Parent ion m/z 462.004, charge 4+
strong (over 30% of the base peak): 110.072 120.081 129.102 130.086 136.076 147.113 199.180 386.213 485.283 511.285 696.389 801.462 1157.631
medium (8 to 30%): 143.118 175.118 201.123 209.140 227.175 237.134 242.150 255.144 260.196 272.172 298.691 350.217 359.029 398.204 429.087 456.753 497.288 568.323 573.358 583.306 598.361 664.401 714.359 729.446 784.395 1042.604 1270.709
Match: LKGEM[Oxidation]LDLQHGSLFLK
Conf.: 90%
Modified residues: oxidation on M5
Elemental formula: C83H137N21O24S
Monoisotopic mass: 1843.9866 Da
Explained intensity: 50%
Bonds covered: 7 of 15
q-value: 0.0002
Protein: L-lactate dehydrogenase B-A chain (ldhba, Q9PVK4)
Protein positions: 59-74
Species: Danio rerio
Order not shown by the fragments: L1-M5, L8-Q9, G11-F14
Annotation:
immonium H: 110.07
immonium F: 120.08
y(1)-H2O+: 129.10
y(1)-NH3+: 130.09
y(1)+: 147.11
y(2)+: 260.20
y(8)-NH3++: 456.75
b(5)-CH4SO+: 511.29
y(6)+: 664.40
b(14)-H2O++: 784.40
y(7)+: 801.46
y(9)+: 1042.60
y(10)+: 1157.63
y(11)+: 1270.71

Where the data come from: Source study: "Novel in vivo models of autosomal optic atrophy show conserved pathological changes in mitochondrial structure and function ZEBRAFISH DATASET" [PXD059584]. The sample originates from Danio rerio. Recorded for this sample: material: larval heads. The peptides result from digestion with trypsin. Mass spectrometer used: Q Exactive. Fragments with a clear isotope pattern were recalculated as singly charged ions.